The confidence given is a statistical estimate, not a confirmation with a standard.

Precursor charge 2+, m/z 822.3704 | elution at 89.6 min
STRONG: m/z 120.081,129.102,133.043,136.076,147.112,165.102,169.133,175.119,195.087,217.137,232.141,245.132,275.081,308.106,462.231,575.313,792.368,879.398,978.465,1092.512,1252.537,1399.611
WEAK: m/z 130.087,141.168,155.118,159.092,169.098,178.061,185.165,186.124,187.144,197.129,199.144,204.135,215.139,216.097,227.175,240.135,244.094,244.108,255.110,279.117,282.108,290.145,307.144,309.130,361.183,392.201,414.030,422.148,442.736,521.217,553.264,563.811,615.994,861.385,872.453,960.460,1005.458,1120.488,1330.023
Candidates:
- LMFC(cam)NVSGC(cam)LTEGR (99%)
PTMs: carbamidomethylation on C4 and carbamidomethylation on C9
Molecular formula: C67H110N20O22S3
Precursor error: -0.2 ppm
Explained intensity: 65%
Bonds covered: 11 of 13
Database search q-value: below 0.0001
Stretches of unproven order: L1-M2, G8-C9
Assignments: [(120.081, "imm F"), (133.043, "imm C(cam)"), (175.119, "y(1)"), (187.144, "internal LT-CO"), (197.129, "internal LT-H2O"), (215.139, "internal LT"), (217.137, "a(2)"), (232.141, "y(2)"), (245.132, "b(2)"), (275.081, "internal C(cam)N"), (279.117, "internal MF"), (308.106, "internal FC(cam)"), (361.183, "y(3)"), (392.201, "b(3)"), (422.148, "internal FC(cam)N"), (462.231, "y(4)"), (521.217, "internal FC(cam)NV"), (575.313, "y(5)"), (792.368, "y(7)"), (861.385, "y(8)-H2O"), (879.398, "y(8)"), (960.460, "y(9)-H2O"), (978.465, "y(9)"), (1092.512, "y(10)"), (1252.537, "y(11)"), (1399.611, "y(12)")]

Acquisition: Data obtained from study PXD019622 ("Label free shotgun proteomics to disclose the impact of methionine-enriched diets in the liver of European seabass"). The sample is from Dicentrarchus labrax. Conditions of this sample: material: liver; time: 85 days of feeding. The peptides result from digestion with trypsin. Instrument for these spectra: Q Exactive.